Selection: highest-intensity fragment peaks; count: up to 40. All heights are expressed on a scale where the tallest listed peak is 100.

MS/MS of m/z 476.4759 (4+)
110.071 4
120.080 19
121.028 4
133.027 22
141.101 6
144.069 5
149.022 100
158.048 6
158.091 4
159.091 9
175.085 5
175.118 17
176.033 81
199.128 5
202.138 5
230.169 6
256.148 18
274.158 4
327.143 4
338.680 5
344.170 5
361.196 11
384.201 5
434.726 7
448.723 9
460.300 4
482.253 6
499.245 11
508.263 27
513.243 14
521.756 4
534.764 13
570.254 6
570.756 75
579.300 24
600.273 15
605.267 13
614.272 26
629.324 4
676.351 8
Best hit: (tmt)-HDREEEDSPAFWR
Confidence: 0.99
Could also be: nothing close
PTMs: a TMT 6/10/11-plex tag on the N-terminus
Chemical formula: C80[13C]4H120N23[15N]O27
Calculated monoisotopic mass: 1901.8859 Da
Precursor error: -6.0 ppm
Matched intensity: 47%
Backbone bonds with an ion: 10 of 12
Residues the ladder does not order: H1-D2, R3-E4
Interpreted peaks:
570.76: b7^2
508.26: y3
614.27: b8^2
579.30: y4
120.08: F immonium
175.12: y1
513.24: b6^2
605.27: b8-18^2
361.20: y2
159.09: W immonium
448.72: b5^2
676.35: y5
230.17: whole tag
482.25: b2
344.17: y2-17
338.68: y5^2
384.20: b4^2
158.09: y1-17
110.07: H immonium

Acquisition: For digestion, trypsin was used. How were the ions fragmented? By HCD.